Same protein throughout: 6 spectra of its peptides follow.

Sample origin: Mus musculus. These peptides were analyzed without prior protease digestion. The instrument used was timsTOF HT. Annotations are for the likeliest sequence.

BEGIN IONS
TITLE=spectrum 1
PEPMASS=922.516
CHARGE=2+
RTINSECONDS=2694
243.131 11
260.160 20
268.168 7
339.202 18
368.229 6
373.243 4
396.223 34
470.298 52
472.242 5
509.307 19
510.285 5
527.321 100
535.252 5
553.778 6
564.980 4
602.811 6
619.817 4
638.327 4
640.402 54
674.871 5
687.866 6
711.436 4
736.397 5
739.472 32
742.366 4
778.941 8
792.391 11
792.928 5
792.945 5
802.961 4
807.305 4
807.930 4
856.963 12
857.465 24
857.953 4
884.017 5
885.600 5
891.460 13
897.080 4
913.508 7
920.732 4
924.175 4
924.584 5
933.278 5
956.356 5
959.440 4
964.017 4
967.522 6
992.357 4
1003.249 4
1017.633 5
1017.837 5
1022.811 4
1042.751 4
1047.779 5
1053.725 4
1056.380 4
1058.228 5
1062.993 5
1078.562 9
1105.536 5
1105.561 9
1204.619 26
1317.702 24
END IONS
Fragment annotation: [(260.160, "y2 +QL"), (373.243, "y3 +I"), (470.298, "y4 +P"), (527.321, "y5 +G"), (640.402, "y6 +L"), (739.472, "y7 +V"), (535.252, "b5"), (792.391, "b7 +EK"), (891.460, "b8 +V"), (1105.561, "b10 +DV"), (1204.619, "b11 +V"), (602.811, "b11(2+)"), (1317.702, "b12 +L"), (687.866, "b13(2+) +G"), (736.397, "b14(2+) +P"), (792.928, "b15(2+) +I"), (856.963, "b16(2+) +Q"), (243.131, "y2-NH3"), (510.285, "y5-NH3"), (913.508, "prec-H2O(2+)"), (339.202, "internal PIQ"), (396.223, "internal GPIQ"), (472.242, "internal EKVD"), (857.465, "b16(2+)+i")]
Putative peptide: VGSYQEKVDVVLGPIQL (prob. 0.99)

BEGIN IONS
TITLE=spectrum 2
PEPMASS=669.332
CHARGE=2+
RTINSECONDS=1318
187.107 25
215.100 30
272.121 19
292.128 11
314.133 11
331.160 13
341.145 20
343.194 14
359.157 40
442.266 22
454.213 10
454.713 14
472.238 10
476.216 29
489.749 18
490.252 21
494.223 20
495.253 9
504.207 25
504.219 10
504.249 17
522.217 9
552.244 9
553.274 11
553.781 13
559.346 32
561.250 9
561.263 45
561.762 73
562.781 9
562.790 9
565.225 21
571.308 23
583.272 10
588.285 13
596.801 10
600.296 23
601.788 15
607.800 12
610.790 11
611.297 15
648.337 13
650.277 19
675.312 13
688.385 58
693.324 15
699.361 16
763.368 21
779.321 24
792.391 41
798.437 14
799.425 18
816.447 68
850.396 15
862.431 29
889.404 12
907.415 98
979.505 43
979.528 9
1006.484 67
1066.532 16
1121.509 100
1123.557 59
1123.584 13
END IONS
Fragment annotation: [(559.346, "y5"), (688.385, "y6 +E"), (816.447, "y7 +Q"), (979.505, "y8 +Y"), (490.252, "y8(2+)"), (1066.532, "y9 +S"), (1123.557, "y10 +G"), (215.100, "b2 +DV"), (272.121, "b3 +G"), (359.157, "b4 +S"), (522.217, "b5 +Y"), (650.277, "b6 +Q"), (779.321, "b7 +E"), (907.415, "b8 +K"), (454.213, "b8(2+)"), (1006.484, "b9 +V"), (1121.509, "b10 +D"), (561.263, "b10(2+)"), (610.790, "b11(2+) +V"), (798.437, "y7-H2O"), (799.425, "y7-NH3"), (553.274, "y10-H2O(2+)"), (553.781, "y10-NH3(2+)"), (341.145, "b4-H2O"), (504.207, "b5-H2O"), (889.404, "b8-H2O"), (552.244, "b10-H2O(2+)"), (601.788, "b11-H2O(2+)"), (187.107, "a2"), (331.160, "a4"), (494.223, "a5"), (292.128, "internal YQ"), (442.266, "internal KVDV"), (472.238, "internal EKVD")]
Putative peptide: DVGSYQEKVDVV (prob. 0.99)

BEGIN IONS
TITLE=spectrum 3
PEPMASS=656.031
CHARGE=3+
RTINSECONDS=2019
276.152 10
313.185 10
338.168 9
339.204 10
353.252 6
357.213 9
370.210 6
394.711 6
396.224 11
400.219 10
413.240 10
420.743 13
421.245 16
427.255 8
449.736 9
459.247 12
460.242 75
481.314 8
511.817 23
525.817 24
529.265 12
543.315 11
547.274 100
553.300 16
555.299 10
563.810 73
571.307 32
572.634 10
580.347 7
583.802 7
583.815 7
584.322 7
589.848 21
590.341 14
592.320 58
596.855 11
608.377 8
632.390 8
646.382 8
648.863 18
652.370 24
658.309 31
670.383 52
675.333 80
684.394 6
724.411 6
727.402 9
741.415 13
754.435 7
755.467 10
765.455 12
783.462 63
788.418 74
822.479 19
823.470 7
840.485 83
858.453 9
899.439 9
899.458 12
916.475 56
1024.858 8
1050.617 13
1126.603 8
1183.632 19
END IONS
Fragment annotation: [(276.152, "y2 +KE"), (460.242, "y4 +PS"), (547.274, "y5 +S"), (675.333, "y6 +Q"), (338.168, "y6(2+)"), (788.418, "y7 +L"), (394.711, "y7(2+)"), (916.475, "y8 +Q"), (1126.603, "y10 +PI"), (563.810, "y10(2+)"), (1183.632, "y11 +G"), (592.320, "y11(2+)"), (648.863, "y12(2+) +L"), (357.213, "b3 +EKV"), (571.307, "b5 +DV"), (670.383, "b6 +V"), (783.462, "b7 +L"), (840.485, "b8 +G"), (420.743, "b8(2+)"), (1050.617, "b10 +PI"), (525.817, "b10(2+)"), (589.848, "b11(2+) +Q"), (646.382, "b12(2+) +L"), (529.265, "y5-H2O"), (658.309, "y6-NH3"), (899.439, "y8-NH3"), (449.736, "y8-H2O(2+)"), (555.299, "y10-NH3(2+)"), (583.802, "y11-NH3(2+)"), (339.204, "b3-H2O"), (553.300, "b5-H2O"), (652.370, "b6-H2O"), (765.455, "b7-H2O"), (822.479, "b8-H2O"), (823.470, "b8-NH3"), (543.315, "a5"), (755.467, "a7"), (313.185, "internal PSK"), (370.210, "internal QLQ"), (396.224, "internal GPIQ"), (400.219, "internal SPSK"), (413.240, "internal VDVV"), (427.255, "internal DVVL"), (580.347, "internal PIQLQ")]
Putative peptide: EKVDVVLGPIQLQSPSKE (prob. 0.99)

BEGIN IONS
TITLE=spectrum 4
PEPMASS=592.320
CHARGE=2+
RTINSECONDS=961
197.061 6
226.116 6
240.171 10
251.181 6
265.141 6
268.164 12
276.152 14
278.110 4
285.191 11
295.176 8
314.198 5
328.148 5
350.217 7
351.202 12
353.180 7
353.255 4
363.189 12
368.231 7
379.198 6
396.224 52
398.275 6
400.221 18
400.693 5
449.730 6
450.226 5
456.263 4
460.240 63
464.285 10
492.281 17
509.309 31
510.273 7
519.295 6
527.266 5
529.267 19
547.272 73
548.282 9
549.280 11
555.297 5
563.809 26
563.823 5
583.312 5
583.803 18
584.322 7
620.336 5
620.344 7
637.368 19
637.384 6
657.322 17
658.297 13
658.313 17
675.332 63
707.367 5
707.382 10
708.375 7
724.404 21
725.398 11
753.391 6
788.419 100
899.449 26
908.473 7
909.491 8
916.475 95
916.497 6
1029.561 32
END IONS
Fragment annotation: [(276.152, "y2 +KE"), (363.189, "y3 +S"), (460.240, "y4 +P"), (547.272, "y5 +S"), (675.332, "y6 +Q"), (788.419, "y7 +L"), (916.475, "y8 +Q"), (1029.561, "y9 +I"), (563.809, "y10(2+) +P"), (268.164, "b3 +GPI"), (396.224, "b4 +Q"), (509.309, "b5 +L"), (637.368, "b6 +Q"), (724.404, "b7 +S"), (908.473, "b9 +PS"), (529.267, "y5-H2O"), (657.322, "y6-H2O"), (658.297, "y6-NH3"), (899.449, "y8-NH3"), (449.730, "y8-H2O(2+)"), (450.226, "y8-NH3(2+)"), (555.297, "y10-NH3(2+)"), (379.198, "b4-NH3"), (492.281, "b5-NH3"), (620.344, "b6-NH3"), (707.367, "b7-NH3"), (510.273, "b10-NH3(2+)"), (240.171, "a3"), (368.231, "a4"), (583.312, "prec-H2O(2+)"), (583.803, "prec-NH3(2+)"), (400.221, "internal SPSK")]
Putative peptide: GPIQLQSPSKE (prob. 0.99)

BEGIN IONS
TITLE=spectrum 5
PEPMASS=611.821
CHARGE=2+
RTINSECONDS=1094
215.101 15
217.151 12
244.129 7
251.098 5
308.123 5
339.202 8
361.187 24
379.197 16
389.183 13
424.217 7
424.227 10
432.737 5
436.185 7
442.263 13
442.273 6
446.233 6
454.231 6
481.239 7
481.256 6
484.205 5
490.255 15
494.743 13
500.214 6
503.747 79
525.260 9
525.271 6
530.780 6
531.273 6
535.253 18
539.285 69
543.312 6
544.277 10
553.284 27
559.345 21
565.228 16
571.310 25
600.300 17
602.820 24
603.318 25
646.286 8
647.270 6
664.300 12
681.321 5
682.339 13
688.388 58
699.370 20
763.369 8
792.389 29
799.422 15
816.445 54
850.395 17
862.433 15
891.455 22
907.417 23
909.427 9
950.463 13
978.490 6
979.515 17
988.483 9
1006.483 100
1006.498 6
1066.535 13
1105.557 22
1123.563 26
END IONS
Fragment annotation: [(217.151, "y2 +VV"), (559.345, "y5 +KVD"), (688.388, "y6 +E"), (816.445, "y7 +Q"), (979.515, "y8 +Y"), (490.255, "y8(2+)"), (1066.535, "y9 +S"), (1123.563, "y10 +G"), (244.129, "b3 +VGS"), (535.253, "b5 +YQ"), (664.300, "b6 +E"), (792.389, "b7 +K"), (891.455, "b8 +V"), (446.233, "b8(2+)"), (1006.483, "b9 +D"), (503.747, "b9(2+)"), (1105.557, "b10 +V"), (553.284, "b10(2+)"), (799.422, "y7-NH3"), (481.256, "y8-H2O(2+)"), (525.260, "y9-NH3(2+)"), (389.183, "b4-H2O"), (646.286, "b6-H2O"), (647.270, "b6-NH3"), (988.483, "b9-H2O"), (494.743, "b9-H2O(2+)"), (544.277, "b10-H2O(2+)"), (978.490, "a9"), (602.820, "prec-H2O(2+)"), (215.101, "internal VD"), (308.123, "internal GSY"), (436.185, "internal GSYQ"), (442.263, "internal KVDV"), (603.318, "prec-H2O(2+)+i")]
Putative peptide: VGSYQEKVDVV (prob. 0.99)

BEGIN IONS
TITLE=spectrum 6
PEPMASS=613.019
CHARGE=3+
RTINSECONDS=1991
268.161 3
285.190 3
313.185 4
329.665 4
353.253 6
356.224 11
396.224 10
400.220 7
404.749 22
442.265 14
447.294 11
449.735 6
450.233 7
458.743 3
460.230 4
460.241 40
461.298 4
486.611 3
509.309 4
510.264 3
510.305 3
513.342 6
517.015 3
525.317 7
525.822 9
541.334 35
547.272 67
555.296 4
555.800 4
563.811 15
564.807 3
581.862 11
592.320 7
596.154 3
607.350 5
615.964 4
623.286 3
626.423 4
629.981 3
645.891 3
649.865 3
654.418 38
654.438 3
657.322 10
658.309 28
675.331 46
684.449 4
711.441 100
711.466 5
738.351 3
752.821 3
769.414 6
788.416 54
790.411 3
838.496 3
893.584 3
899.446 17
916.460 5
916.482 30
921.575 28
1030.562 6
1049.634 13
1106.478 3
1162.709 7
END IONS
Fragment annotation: [(460.241, "y4"), (547.272, "y5 +S"), (675.331, "y6 +Q"), (788.416, "y7 +L"), (916.482, "y8 +Q"), (458.743, "y8(2+)"), (563.811, "y10(2+) +PI"), (592.320, "y11(2+) +G"), (442.265, "b4"), (541.334, "b5 +V"), (654.418, "b6 +L"), (711.441, "b7 +G"), (356.224, "b7(2+)"), (404.749, "b8(2+) +P"), (921.575, "b9 +I"), (461.298, "b9(2+)"), (1049.634, "b10 +Q"), (525.317, "b10(2+)"), (1162.709, "b11 +L"), (581.862, "b11(2+)"), (645.891, "b12(2+) +Q"), (657.322, "y6-H2O"), (658.309, "y6-NH3"), (899.446, "y8-NH3"), (449.735, "y8-H2O(2+)"), (450.233, "y8-NH3(2+)"), (555.296, "y10-NH3(2+)"), (513.342, "a5"), (626.423, "a6"), (893.584, "a9"), (607.350, "prec-NH3(3+)"), (313.185, "internal PSK"), (396.224, "internal GPIQ"), (400.220, "internal SPSK"), (555.800, "y10-NH3(2+)+i")]
Putative peptide: KVDVVLGPIQLQSPSKE (prob. 0.99)

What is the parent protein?
Scavenger receptor cysteine-rich domain-containing protein DMBT1 (Dmbt1, Q60997).